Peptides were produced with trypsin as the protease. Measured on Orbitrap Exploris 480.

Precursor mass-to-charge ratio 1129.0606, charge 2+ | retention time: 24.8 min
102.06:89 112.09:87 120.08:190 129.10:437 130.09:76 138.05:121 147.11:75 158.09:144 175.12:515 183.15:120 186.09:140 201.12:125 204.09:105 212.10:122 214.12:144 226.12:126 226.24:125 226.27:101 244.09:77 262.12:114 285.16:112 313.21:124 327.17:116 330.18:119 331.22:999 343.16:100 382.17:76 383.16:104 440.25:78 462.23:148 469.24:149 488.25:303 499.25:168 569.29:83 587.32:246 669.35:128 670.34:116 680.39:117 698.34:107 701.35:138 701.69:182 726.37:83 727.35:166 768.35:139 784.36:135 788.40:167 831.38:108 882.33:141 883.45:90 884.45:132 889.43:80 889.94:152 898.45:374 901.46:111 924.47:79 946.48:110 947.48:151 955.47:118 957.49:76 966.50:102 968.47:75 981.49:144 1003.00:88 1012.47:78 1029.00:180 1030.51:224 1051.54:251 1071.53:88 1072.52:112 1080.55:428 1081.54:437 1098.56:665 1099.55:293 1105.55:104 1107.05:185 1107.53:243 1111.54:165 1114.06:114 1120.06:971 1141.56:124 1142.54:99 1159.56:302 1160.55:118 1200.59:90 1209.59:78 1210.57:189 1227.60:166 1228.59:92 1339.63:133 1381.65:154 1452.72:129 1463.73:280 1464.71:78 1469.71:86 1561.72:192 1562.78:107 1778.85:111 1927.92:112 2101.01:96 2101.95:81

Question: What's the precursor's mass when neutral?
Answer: It is 2256.107 Da, since (m/z − 1.00728) × 2 gives that value.

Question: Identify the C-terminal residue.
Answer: Arginine, written R.

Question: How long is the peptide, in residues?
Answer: The peptide is 21 residues long.

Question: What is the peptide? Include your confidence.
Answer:
#1 LSFNPTQLEEPGSLGPSGDRR (99%)

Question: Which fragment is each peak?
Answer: 102.06 -> imm E, 112.09 -> imm R-NH3, 120.08 -> imm F, 158.09 -> y1-NH3, 175.12 -> y1, 201.12 -> b2, 212.10 -> NP internal, 262.12 -> FN internal, 313.21 -> y2-H2O, 327.17 -> PTQ internal, 330.18 -> b3-H2O, 331.22 -> y2, 440.25 -> PTQL internal, 462.23 -> b4, 569.29 -> PTQLE internal, 669.35 -> y6-H2O, 670.34 -> y6-NH3, 698.34 -> PTQLEE internal, 726.37 -> y7-H2O, 727.35 -> y7-NH3, 788.40 -> b7, 883.45 -> b8-H2O, 884.45 -> b8-NH3, 889.43 -> y17-H2O(2+), 889.94 -> y17-NH3(2+), 898.45 -> y17(2+), 901.46 -> b8, 946.48 -> y18-H2O(2+), 955.47 -> y18(2+), 1029.00 -> y19(2+), 1030.51 -> b9, 1072.52 -> y20(2+), 1080.55 -> y11-H2O, 1081.54 -> y11-NH3, 1098.56 -> y11, 1120.06 -> precursor-H2O(2+), 1141.56 -> b10-H2O, 1142.54 -> b10-NH3, 1159.56 -> b10, 1209.59 -> y12-H2O, 1210.57 -> y12-NH3, 1227.60 -> y12, 1339.63 -> y13-NH3, 1452.72 -> y14-NH3, 1469.71 -> y14, 1778.85 -> y17-NH3